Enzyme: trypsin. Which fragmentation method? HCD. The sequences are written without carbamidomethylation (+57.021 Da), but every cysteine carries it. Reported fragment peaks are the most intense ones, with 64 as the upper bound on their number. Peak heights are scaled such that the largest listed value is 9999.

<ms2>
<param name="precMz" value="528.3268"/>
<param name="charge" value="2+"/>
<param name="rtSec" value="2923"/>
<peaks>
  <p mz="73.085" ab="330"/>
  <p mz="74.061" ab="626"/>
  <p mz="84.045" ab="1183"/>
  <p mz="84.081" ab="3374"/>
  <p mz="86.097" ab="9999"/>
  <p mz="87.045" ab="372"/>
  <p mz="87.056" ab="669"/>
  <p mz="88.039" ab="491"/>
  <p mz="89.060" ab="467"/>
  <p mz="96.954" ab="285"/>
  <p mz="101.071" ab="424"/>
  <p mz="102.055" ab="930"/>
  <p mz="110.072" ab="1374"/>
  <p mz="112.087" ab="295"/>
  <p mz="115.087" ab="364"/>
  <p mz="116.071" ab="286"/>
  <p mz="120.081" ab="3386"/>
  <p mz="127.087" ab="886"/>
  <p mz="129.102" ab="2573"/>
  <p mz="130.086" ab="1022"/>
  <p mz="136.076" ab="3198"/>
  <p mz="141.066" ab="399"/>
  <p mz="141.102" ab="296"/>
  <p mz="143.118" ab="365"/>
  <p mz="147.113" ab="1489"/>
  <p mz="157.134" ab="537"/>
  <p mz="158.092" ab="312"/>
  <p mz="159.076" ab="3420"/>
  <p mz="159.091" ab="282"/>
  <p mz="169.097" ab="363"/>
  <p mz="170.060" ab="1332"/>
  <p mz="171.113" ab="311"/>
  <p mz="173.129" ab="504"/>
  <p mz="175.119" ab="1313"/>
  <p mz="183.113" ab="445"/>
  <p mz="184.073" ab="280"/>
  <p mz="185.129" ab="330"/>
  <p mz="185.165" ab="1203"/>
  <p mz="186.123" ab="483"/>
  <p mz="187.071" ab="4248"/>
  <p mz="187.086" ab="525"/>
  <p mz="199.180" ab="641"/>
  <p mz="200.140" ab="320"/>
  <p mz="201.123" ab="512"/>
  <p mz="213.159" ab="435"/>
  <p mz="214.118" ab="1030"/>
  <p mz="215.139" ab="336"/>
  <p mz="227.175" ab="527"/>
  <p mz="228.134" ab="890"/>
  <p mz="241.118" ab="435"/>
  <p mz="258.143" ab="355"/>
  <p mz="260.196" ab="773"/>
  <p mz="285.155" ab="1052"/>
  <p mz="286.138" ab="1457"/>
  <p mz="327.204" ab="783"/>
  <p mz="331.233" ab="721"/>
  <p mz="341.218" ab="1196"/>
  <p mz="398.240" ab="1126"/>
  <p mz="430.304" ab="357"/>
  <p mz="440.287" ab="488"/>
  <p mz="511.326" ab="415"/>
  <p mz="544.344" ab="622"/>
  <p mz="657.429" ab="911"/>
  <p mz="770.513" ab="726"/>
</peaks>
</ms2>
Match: DAVLINVAIK
Certainty: 0.99
PTMs: none
Molecular formula: C48H86N12O14
Calculated mass: 1054.6386 Da
Share of listed intensity explained: 56%
Backbone bonds with an ion: 8 of 9
Measured neutral mass: 1054.639 Da
Residues whose order the peaks leave open: D1-A2
Fragment assignments: 84.08 immonium K-NH3; 86.10 immonium L/I; 87.06 immonium N; 88.04 a1; 129.10 y1-H2O; 130.09 y1-NH3; 147.11 y1; 159.08 a2; 187.07 b2; 258.14 a3; 260.20 y2; 285.16 internal NVA; 286.14 b3; 327.20 internal INV; 331.23 y3; 341.22 internal LIN; 398.24 internal INVA; 430.30 y4; 440.29 internal VLIN; 544.34 y5; 657.43 y6; 770.51 y7